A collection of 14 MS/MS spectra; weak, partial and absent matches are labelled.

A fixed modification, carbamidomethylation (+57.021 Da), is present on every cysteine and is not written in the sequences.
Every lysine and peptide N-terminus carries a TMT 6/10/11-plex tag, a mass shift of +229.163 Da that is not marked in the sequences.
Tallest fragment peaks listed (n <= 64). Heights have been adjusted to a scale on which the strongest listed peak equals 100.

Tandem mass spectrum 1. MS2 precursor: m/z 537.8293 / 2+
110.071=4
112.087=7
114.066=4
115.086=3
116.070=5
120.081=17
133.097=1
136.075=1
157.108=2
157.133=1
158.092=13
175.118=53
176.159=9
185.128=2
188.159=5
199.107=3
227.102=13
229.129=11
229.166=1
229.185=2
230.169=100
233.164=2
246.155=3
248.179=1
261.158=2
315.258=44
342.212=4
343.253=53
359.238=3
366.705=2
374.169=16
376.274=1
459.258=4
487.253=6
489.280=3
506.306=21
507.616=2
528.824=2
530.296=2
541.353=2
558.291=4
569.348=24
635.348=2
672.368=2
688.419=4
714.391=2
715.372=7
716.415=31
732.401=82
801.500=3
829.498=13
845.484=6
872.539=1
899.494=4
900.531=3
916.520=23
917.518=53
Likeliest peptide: unknown
Measured neutral mass: 1073.644 Da

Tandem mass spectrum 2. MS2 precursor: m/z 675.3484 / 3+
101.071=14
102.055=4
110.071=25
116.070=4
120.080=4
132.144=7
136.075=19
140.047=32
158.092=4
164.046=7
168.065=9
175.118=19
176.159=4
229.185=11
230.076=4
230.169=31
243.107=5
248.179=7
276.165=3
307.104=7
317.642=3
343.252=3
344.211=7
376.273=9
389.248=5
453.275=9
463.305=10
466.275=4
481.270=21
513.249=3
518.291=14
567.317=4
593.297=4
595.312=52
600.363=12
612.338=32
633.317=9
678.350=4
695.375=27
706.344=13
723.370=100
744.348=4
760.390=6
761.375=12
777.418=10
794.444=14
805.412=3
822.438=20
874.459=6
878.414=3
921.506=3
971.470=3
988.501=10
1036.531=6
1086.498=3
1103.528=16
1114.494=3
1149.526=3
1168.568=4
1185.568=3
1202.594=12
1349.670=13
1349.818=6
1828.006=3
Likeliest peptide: unknown
Measured neutral mass: 2023.023 Da

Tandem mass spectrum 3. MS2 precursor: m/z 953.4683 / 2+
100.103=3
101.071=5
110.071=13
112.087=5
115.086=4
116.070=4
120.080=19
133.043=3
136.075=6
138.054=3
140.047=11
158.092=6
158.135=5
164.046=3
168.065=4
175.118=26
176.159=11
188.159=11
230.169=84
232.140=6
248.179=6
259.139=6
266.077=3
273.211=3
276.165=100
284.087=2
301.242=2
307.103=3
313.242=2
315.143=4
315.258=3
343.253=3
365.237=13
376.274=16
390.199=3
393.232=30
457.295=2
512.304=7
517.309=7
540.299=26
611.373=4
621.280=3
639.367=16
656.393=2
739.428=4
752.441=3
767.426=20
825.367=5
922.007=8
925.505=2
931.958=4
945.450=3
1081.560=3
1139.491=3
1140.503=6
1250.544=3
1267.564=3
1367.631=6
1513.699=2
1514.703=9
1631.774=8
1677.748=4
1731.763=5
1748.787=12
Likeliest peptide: YFVQWQGFTEDTR
Reliability: 0.95
Runners-up: none close
Modified residues: only the fixed ones
Measured neutral mass: 1904.922 Da
Residues the ladder does not order: W5-Q6, G7-F8, T9-D11
Fragment matches: 101.071: imm. Q; 112.087: imm. R-NH3; 120.080: imm. F; 136.075: imm. Y; 158.092: y1-NH3; 175.118: y1; 230.169: intact tag; 259.139: y2-NH3; 276.165: y2; 315.143: int QW; 365.237: a1; 393.232: b1; 512.304: a2; 540.299: b2; 611.373: a3; 621.280: y5; 639.367: b3; 739.428: a4; 767.426: b4; 825.367: y7; 1081.560: b6; 1250.544: y10-NH3; 1267.564: y10; 1513.699: y12

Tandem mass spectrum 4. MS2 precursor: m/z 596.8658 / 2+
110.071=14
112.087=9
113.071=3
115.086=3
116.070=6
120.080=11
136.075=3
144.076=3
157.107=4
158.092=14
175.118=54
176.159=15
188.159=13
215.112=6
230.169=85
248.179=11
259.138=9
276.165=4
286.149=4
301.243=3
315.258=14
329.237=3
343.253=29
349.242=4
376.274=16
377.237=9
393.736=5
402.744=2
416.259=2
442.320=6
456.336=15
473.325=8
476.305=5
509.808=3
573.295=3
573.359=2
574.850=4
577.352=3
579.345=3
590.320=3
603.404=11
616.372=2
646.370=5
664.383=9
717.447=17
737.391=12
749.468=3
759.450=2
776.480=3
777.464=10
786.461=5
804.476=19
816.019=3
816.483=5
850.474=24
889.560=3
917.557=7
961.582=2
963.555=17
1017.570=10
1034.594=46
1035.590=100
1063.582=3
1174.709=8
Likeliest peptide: FVTSILAGR
Reliability: 0.90
Runners-up: none close
Modified residues: only the fixed ones
Measured neutral mass: 1191.717 Da
Residues the ladder does not order: L6-A7
Fragment matches: 112.087: imm. R-NH3; 120.080: imm. F; 157.107: y1-H2O; 158.092: y1-NH3; 175.118: y1; 215.112: y2-NH3; 230.169: intact tag; 286.149: y3-NH3; 349.242: a1; 377.237: b1; 416.259: y4; 476.305: b2; 577.352: b3; 616.372: y6; 646.370: b4-H2O; 664.383: b4; 749.468: a5; 759.450: b5-H2O; 777.464: b5; 816.483: y8; 961.582: b7

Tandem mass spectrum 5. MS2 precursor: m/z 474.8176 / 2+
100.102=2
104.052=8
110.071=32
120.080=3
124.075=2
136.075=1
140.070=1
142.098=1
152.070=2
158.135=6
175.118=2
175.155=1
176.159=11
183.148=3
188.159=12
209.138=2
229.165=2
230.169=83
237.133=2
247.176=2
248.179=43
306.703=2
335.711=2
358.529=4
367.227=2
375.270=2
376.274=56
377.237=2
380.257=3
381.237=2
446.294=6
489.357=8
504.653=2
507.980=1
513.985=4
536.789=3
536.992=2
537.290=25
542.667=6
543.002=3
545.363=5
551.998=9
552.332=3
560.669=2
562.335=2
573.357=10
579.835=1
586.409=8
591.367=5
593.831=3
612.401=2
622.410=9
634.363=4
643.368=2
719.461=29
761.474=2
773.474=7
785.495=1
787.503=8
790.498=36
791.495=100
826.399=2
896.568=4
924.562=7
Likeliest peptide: no confident match
Measured neutral mass: 947.621 Da

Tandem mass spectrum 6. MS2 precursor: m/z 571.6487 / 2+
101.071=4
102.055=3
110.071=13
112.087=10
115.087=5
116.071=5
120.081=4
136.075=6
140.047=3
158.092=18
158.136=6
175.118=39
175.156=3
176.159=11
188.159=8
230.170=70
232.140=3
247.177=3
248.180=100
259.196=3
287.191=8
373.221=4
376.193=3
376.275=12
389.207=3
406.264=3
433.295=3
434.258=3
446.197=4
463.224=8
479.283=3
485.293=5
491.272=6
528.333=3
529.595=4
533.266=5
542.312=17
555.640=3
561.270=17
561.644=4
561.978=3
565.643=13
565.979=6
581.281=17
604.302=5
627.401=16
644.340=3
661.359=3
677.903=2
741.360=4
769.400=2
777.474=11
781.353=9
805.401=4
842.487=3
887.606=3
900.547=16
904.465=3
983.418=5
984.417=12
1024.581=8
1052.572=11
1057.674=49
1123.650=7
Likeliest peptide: unknown
Measured neutral mass: 1141.283 Da

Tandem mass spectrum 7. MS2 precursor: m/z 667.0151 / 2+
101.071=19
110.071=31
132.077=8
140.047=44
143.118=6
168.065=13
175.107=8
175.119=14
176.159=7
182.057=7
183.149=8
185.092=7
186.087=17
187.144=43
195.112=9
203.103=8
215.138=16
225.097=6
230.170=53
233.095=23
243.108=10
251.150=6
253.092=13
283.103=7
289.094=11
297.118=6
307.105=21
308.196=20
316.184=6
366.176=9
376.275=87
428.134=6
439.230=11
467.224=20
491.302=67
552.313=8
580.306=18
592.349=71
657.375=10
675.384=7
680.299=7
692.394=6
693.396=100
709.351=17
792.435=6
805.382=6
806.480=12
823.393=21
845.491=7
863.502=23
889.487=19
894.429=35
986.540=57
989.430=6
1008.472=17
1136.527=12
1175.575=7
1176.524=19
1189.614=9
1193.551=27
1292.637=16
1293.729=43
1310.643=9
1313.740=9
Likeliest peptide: unidentified
Measured neutral mass: 1332.016 Da

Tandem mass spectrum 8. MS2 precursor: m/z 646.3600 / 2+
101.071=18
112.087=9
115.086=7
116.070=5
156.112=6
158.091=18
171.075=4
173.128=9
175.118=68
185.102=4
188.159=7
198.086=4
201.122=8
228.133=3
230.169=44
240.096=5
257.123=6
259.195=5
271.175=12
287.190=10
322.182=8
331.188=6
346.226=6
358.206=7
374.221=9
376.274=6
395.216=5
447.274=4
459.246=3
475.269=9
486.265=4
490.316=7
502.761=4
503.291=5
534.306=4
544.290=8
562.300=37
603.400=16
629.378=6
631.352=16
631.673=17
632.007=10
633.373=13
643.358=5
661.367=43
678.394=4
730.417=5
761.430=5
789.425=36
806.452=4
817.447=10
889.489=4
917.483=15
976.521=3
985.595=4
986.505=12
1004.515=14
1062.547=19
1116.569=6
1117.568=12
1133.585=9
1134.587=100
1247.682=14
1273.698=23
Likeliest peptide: GSTSVQQSLR
Reliability: 0.99
Runners-up: none close
Modified residues: only the fixed ones
Measured neutral mass: 1290.705 Da
Residues the ladder does not order: none
Fragment matches: 101.071: imm. Q; 112.087: imm. R-NH3; 158.091: y1-NH3; 173.128: int SL-CO; 175.118: y1; 201.122: int SL; 228.133: int VQ; 230.169: intact tag; 257.123: int QQ; 259.195: a1; 271.175: y2-NH3; 287.190: b1; 346.226: a2; 358.206: y3-NH3; 374.221: b2; 447.274: a3; 475.269: b3; 486.265: y4-NH3; 503.291: y4; 534.306: a4; 544.290: b4-H2O; 562.300: b4; 631.352: y5; 633.373: a5; 643.358: b5-H2O; 661.367: b5; 730.417: y6; 761.430: a6; 789.425: b6; 817.447: y7; 889.489: a7; 917.483: b7; 976.521: a8; 986.505: b8-H2O; 1004.515: b8

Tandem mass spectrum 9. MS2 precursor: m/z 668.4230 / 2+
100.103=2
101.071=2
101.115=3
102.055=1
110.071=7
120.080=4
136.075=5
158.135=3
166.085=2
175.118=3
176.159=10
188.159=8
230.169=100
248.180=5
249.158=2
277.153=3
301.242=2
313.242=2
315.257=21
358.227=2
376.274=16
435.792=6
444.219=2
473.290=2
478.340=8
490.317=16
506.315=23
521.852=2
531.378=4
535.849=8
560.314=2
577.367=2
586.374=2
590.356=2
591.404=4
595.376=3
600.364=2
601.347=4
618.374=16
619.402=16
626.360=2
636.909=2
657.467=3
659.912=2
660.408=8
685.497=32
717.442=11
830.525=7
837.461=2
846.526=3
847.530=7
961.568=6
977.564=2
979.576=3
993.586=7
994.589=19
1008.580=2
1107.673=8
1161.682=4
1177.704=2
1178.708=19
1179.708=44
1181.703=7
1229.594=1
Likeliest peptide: LYLVQNK
Reliability: 0.95
Runners-up: none close
Modified residues: only the fixed ones
Measured neutral mass: 1334.831 Da
Residues the ladder does not order: none
Fragment matches: 101.071: imm. Q; 136.075: imm. Y; 230.169: intact tag; 315.257: a1; 376.274: y1; 473.290: y2-NH3; 490.317: y2; 506.315: b2; 591.404: a3; 600.364: y3-H2O; 601.347: y3-NH3; 618.374: y3; 619.402: b3; 659.912: precursor-NH3++; 717.442: y4; 830.525: y5; 846.526: b5; 993.586: y6

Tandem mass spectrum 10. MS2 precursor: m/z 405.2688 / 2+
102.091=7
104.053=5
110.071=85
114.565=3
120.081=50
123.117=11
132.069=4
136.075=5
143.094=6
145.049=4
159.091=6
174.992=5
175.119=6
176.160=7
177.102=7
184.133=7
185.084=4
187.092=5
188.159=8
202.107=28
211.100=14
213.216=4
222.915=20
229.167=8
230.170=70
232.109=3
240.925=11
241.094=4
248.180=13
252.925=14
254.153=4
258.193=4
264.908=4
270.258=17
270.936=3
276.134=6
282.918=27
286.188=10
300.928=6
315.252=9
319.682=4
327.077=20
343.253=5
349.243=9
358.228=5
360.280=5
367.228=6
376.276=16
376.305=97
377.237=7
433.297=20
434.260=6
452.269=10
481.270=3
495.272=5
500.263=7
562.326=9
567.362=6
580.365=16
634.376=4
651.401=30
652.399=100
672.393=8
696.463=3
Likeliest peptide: not identified
Measured neutral mass: 808.523 Da

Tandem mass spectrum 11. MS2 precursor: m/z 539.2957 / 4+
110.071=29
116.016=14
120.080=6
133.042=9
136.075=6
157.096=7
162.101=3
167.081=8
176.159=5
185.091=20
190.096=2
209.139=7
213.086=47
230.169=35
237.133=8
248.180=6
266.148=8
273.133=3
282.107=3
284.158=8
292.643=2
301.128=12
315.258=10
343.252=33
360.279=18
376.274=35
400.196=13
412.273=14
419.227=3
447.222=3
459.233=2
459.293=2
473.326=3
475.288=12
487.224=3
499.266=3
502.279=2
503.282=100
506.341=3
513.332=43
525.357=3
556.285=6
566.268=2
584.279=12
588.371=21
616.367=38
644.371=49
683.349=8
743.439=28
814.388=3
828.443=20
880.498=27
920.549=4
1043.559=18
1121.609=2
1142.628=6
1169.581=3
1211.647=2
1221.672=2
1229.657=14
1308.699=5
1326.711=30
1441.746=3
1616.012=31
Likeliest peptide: ICLPDPSVYHVMHK
Reliability: 0.99
Runners-up: none close
Modified residues: only the fixed ones
Measured neutral mass: 2153.154 Da
Residues the ladder does not order: none
Fragment matches: 110.071: imm. H; 133.042: imm. C(cam); 136.075: imm. Y; 157.096: int PS-CO; 167.081: int PS-H2O; 185.091: int PS; 209.139: int HV-CO; 213.086: int PD; 230.169: intact tag; 237.133: int HV; 266.148: int PSV-H2O; 273.133: int YH-CO; 284.158: int PSV; 301.128: int YH; 315.258: a1; 343.252: b1; 376.274: y1; 400.196: int VYH; 447.222: int PSVY; 475.288: a2; 487.224: int SVYH; 499.266: int VYHV; 503.282: b2; 513.332: y2; 584.279: int PSVYH; 588.371: a3; 616.367: b3; 644.371: y3; 683.349: int PSVYHV; 743.439: y4; 828.443: b5; 880.498: y5; 1043.559: y6; 1142.628: y7; 1211.647: y8-H2O; 1229.657: y8; 1308.699: y9-H2O; 1326.711: y9; 1441.746: y10

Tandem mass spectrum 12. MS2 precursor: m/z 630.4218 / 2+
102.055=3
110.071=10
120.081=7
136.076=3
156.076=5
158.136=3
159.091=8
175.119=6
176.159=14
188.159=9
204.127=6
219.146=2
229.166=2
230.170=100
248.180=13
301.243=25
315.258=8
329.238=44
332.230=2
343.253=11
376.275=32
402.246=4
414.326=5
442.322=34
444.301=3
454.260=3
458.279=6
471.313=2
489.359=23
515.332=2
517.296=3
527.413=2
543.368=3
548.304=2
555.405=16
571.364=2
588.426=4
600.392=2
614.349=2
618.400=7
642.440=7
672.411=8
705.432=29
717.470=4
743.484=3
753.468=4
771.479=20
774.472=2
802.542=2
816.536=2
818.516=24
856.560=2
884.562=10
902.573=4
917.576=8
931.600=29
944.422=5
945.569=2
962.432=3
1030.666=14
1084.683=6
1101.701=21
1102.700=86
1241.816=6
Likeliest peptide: VIISELK
Reliability: 0.70
Runners-up: VLLSEIK 0.20
Measured neutral mass: 1258.829 Da
Fragment matches for the first candidate: 102.055: imm. E; 230.170: intact tag; 301.243: a1; 329.238: b1; 376.275: y1; 414.326: a2; 442.322: b2; 489.359: y2; 527.413: a3; 555.405: b3; 600.392: y3-H2O; 618.400: y3; 642.440: b4; 705.432: y4; 743.484: a5; 753.468: b5-H2O; 771.479: b5; 818.516: y5; 884.562: b6; 931.600: y6

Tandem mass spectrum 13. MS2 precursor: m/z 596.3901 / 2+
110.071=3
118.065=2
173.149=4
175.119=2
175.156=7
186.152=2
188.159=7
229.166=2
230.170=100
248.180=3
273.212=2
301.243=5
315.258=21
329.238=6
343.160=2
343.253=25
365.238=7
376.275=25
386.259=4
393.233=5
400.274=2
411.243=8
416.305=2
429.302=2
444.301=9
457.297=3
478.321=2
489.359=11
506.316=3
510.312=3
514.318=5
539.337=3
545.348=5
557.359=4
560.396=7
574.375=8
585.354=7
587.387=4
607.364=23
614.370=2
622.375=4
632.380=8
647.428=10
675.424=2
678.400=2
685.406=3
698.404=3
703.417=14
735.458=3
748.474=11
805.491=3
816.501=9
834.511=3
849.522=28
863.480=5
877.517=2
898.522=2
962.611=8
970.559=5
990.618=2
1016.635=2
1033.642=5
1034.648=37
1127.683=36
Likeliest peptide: ITTSALK
Reliability: 0.90
Runners-up: none close
Modified residues: only the fixed ones
Measured neutral mass: 1190.766 Da
Residues the ladder does not order: none
Fragment matches: 230.170: intact tag; 315.258: a1; 343.253: b1; 376.275: y1; 416.305: a2; 444.301: b2; 489.359: y2; 545.348: b3; 560.396: y3; 587.387: precursor-H2O++; 614.370: b4-H2O; 632.380: b4; 647.428: y4; 675.424: a5; 685.406: b5-H2O; 703.417: b5; 748.474: y5; 816.501: b6; 849.522: y6

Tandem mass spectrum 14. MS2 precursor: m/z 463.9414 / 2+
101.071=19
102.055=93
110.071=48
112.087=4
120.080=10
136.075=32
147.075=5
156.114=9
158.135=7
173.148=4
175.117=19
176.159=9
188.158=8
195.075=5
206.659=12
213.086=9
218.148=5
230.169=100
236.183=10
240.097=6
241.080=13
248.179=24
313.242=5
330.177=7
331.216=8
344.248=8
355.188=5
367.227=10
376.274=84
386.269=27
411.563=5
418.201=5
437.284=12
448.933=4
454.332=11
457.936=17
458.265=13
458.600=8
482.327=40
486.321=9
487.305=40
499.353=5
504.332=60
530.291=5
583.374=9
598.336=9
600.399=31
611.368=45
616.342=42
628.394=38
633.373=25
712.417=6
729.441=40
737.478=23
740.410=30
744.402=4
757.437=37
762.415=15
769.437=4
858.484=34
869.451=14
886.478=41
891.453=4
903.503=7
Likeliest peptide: unassigned
Measured neutral mass: 925.868 Da

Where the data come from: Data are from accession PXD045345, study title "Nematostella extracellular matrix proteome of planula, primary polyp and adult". The analysed material came from Nematostella vectensis. The proteins underwent trypsin digestion. Recorded on Q Exactive.